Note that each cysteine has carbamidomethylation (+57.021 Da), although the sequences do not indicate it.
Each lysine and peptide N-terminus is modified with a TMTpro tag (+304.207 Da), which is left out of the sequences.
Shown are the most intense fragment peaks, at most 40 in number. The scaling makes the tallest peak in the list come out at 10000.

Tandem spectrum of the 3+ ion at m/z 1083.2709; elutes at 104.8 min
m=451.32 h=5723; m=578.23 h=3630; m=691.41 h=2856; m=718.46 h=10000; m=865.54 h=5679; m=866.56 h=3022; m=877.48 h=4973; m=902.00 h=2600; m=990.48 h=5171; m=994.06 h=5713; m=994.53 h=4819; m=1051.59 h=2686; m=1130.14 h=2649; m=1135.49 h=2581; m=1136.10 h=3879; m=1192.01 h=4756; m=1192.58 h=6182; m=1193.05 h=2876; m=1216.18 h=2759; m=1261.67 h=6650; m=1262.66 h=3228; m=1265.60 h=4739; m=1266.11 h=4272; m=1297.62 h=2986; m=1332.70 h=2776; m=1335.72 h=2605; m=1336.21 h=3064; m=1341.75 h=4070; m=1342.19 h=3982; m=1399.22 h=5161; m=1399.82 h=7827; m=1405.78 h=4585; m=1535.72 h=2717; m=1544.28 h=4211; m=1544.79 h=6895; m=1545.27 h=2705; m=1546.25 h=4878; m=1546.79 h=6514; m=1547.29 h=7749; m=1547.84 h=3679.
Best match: GTDLWLGVDALGLNIYEKDDK, 99%
Theoretical neutral mass: 3246.7958 Da; Precursor error: -1.5 ppm; Bond coverage: 12 of 20; Measured neutral mass: 3246.791 Da
Peak labels: 451.32 [y1]; 578.23 [b3]; 691.41 [b4]; 865.54 [b14^2]; 877.48 [b5]; 902.00 [y10^2]; 990.48 [b6]; 994.06 [y12^2]; 1051.59 [y13^2]; 1261.67 [b9]; 1262.66 [b9 13C]; 1332.70 [b10]; 1336.21 [y18^2]; 1341.75 [b19^2]; 1399.22 [b20^2]; 1405.78 [y6]

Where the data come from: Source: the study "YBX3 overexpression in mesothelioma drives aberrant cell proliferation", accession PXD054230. This one is from Homo sapiens. The sample: material: cultured cells; mixed conditions: mesothelioma patient-derived cell lines 7T, 8T, 13T and healthy primary control cells. Enzyme: trypsin. Note that the data were acquired on Orbitrap Fusion Lumos with CID fragmentation. Fragment m/z values are accurate only to about 0.5.